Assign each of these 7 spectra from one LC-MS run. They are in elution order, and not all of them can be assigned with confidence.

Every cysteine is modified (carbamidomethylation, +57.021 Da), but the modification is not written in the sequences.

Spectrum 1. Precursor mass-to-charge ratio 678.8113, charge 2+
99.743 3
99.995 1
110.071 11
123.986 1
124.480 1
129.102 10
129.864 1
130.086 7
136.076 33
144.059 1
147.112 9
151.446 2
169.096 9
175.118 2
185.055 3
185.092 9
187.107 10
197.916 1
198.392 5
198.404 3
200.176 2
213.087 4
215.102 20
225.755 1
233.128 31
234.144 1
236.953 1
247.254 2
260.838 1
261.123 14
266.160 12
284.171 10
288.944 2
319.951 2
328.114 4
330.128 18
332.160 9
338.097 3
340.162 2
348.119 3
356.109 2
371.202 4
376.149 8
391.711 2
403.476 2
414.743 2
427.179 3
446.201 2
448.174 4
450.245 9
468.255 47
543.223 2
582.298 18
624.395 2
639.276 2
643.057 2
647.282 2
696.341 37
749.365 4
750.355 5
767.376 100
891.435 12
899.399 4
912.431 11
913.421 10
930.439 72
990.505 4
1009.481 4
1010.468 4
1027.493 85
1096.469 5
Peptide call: VDDPYANNPSHK
Confidence: 0.99
Molecular formula: C58H85N17O21
Calculated mass: 1355.6106 Da
Cleavages seen: 10 of 11
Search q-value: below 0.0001
Peak identities:
y_1 +K: 147.112
y_2 +H: 284.171
y_3 +S: 371.202
y_4 +P: 468.255
y_5 +N: 582.298
y_6 +N: 696.341
y_7 +A: 767.376
y_8 +Y: 930.439
y_9 +P: 1027.493
b_2 +VD: 215.102
b_3 +D: 330.128
b_4 +P: 427.179
y_1-H2O: 129.102
y_1-NH3: 130.086
y_2-H2O: 266.160
y_4-H2O: 450.245
y_6-NH3^2: 340.162
y_7-H2O: 749.365
y_7-NH3: 750.355
y_8-H2O: 912.431
y_8-NH3: 913.421
y_9-H2O: 1009.481
y_9-NH3: 1010.468
a_2: 187.107
int PS: 185.092
int DP: 213.087
int PY-CO: 233.128
int PY: 261.123
int DDP: 328.114
int PYA: 332.160
int DPY: 376.149
int PYAN: 446.201
imm H: 110.071
imm Y: 136.076

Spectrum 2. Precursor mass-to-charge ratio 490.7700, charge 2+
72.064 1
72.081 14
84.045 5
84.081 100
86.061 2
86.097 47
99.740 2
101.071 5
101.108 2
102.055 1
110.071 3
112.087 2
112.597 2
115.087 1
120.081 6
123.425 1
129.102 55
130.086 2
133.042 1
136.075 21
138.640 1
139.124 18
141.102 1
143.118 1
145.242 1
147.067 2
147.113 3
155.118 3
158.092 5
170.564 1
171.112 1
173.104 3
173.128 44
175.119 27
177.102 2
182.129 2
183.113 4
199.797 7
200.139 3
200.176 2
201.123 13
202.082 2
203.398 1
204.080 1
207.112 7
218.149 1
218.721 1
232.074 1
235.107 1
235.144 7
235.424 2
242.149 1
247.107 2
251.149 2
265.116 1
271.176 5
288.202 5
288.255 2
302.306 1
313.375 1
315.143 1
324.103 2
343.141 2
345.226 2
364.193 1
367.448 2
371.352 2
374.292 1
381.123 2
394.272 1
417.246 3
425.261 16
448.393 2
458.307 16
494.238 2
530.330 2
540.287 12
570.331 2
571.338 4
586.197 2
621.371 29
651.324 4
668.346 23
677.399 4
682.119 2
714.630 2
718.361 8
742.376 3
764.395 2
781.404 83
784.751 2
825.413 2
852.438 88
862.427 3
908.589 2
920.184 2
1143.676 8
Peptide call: KACYGILR
Confidence: 0.99
Molecular formula: C43H73N13O11S
Calculated mass: 979.5273 Da
Cleavages seen: 6 of 7
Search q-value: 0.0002
Peak identities:
y_1 +R: 175.119
y_2 +L: 288.202
y_4 +GI: 458.307
y_5 +Y: 621.371
y_6 +C: 781.404
y_7 +A: 852.438
b_2 +KA: 200.139
y_1-NH3: 158.092
y_2-NH3: 271.176
b_2-H2O: 182.129
b_2-NH3: 183.113
b_3-NH3: 343.141
a_1: 101.108
int GI-CO: 143.118
int GI: 171.112
int AC-CO: 204.080
int AC: 232.074
int CY: 324.103
int CYG: 381.123
imm K-NH3: 84.081
imm L/I: 86.097
imm R-NH3: 112.087
imm C(cam): 133.042
imm Y: 136.075

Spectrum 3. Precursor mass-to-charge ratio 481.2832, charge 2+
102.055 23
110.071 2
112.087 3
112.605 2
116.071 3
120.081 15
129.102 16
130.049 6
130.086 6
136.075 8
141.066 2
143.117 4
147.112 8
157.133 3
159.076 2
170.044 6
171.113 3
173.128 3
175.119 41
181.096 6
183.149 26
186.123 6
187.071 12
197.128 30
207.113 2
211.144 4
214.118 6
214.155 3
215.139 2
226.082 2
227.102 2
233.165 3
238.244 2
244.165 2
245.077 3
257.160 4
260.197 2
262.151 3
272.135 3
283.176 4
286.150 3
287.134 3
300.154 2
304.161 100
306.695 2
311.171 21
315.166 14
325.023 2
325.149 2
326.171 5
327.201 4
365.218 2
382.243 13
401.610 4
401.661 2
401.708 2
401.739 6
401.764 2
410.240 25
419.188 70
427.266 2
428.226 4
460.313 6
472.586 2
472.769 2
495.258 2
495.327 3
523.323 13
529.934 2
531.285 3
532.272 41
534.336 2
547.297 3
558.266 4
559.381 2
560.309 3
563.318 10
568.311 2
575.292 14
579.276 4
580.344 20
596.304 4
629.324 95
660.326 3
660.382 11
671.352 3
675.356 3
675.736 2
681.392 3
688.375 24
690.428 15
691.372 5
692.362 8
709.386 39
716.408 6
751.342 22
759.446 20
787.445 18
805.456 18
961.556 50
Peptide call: no confident match

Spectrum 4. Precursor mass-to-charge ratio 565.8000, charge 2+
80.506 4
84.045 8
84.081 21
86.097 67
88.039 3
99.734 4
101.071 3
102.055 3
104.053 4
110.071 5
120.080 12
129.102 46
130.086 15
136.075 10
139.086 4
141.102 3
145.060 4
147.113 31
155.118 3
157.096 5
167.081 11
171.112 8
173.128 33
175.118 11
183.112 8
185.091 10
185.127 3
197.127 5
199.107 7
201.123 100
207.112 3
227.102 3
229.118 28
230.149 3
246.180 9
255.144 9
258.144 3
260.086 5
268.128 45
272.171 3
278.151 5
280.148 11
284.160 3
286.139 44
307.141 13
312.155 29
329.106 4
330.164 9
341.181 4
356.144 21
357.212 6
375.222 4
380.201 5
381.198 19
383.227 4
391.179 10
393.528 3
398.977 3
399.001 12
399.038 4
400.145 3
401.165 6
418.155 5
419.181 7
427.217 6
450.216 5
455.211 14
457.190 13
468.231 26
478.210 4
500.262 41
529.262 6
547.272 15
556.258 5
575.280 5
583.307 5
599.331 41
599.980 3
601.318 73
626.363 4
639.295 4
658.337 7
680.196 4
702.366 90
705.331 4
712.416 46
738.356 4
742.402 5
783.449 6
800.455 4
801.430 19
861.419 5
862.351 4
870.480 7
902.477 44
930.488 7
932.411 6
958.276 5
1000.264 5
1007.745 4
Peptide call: DLTVTPEEVK
Confidence: 0.99
Molecular formula: C49H83N11O19
Calculated mass: 1129.5867 Da
Cleavages seen: 7 of 9
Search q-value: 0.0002
Peak identities:
y_1 +K: 147.113
y_2 +V: 246.180
y_3 +E: 375.222
y_5 +PE: 601.318
y_6 +T: 702.366
y_7 +V: 801.430
y_8 +T: 902.477
b_2 +DL: 229.118
b_3 +T: 330.164
y_1-H2O: 129.102
y_1-NH3: 130.086
y_3-H2O: 357.212
y_5-H2O: 583.307
b_3-H2O: 312.155
b_7-H2O: 738.356
a_1: 88.039
a_2: 201.123
int PEE: 356.144
int VTPE: 427.217
int PEEV: 455.211
int TPEE: 457.190
imm E-H2O: 84.045
imm K-NH3: 84.081
imm L/I: 86.097
imm E: 102.055

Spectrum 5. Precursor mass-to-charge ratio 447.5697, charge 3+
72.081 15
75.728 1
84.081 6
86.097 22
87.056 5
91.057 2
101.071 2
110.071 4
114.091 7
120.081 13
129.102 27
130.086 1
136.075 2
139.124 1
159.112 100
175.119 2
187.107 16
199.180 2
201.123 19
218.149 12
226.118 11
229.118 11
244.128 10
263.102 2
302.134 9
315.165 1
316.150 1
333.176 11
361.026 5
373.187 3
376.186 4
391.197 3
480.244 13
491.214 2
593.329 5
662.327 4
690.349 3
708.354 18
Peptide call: ILSDLHGGLEMR
Confidence: 0.60
Peak identities:
y_1 +R: 175.119
y_6: 662.327
y_7-H2O^2: 391.197
a_2: 199.180
imm L/I: 86.097
imm H: 110.071

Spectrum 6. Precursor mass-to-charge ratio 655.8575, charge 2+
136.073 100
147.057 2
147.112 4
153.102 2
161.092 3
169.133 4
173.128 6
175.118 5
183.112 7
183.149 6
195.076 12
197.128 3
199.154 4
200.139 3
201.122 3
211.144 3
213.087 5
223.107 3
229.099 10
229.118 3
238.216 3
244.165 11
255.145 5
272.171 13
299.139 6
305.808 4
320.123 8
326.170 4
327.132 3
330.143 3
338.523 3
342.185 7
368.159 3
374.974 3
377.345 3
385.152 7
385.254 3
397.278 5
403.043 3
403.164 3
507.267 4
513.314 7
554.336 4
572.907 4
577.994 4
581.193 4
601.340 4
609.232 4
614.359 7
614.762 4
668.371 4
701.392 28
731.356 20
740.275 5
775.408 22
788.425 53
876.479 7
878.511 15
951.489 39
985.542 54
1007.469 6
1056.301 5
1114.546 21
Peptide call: DPLPLPPSVGYR
Confidence: 0.85
Molecular formula: C61H95N15O17
Calculated mass: 1309.7030 Da
Cleavages seen: 4 of 11
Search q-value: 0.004
Peak identities:
y_1 +R: 175.118
y_7: 775.408
y_9 +PL: 985.542
b_2 +DP: 213.087
b_3 +L: 326.170
b_2-H2O: 195.076
imm Y: 136.073
Further peaks fit a co-eluting peptide: TSCYPMIYYSSTQLPR, charge 3, m/z 656.30; its peaks: y_2 272.171, y_3 385.254, y_4 513.314, b_5 609.232, y_5 614.359, y_6 701.392, b_6 740.275, y_7 788.425, y_8 951.489, y_9 1114.546

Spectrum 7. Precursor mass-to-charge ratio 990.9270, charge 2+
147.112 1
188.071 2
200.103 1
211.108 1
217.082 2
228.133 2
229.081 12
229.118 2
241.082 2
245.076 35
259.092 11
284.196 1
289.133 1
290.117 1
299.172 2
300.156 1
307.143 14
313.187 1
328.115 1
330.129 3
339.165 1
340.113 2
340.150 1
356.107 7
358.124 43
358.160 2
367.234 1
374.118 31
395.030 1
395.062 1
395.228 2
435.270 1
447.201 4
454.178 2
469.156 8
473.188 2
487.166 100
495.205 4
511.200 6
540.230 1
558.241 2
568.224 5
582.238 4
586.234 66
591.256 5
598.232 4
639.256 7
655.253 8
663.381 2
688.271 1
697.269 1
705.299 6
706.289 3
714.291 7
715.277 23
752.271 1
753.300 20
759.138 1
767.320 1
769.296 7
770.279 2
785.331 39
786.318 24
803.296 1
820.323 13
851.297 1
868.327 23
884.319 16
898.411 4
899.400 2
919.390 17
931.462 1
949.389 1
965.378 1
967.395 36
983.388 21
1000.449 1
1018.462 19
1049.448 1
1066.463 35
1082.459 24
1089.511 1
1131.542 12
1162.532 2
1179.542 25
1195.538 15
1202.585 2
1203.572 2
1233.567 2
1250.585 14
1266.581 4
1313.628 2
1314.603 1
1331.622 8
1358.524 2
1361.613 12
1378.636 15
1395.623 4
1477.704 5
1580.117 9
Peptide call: YNLTCILGSDEFNCM[+15.9949]K
Confidence: 0.70
Lower-ranked matches: YNLTCILGSDEFNM[+15.9949]CK (confidence 0.20)
These differ by one swap of neighbours.
Peak identities, taking the likeliest candidate:
y_1 +K: 147.112
y_3 +CM[+15.9949]: 454.178
y_4 +N: 568.224
y_5 +F: 715.277
b_11: 1266.581
b_12-H2O: 1395.623

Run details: Derived from Schistosoma mansoni. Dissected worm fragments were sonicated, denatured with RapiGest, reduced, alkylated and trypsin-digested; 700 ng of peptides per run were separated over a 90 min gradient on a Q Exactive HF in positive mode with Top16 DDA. The sample: material: esophageal fragment of adult worm; time: adult, 45 days after mouse infection. The digest was prepared with trypsin. Run on Q Exactive HF.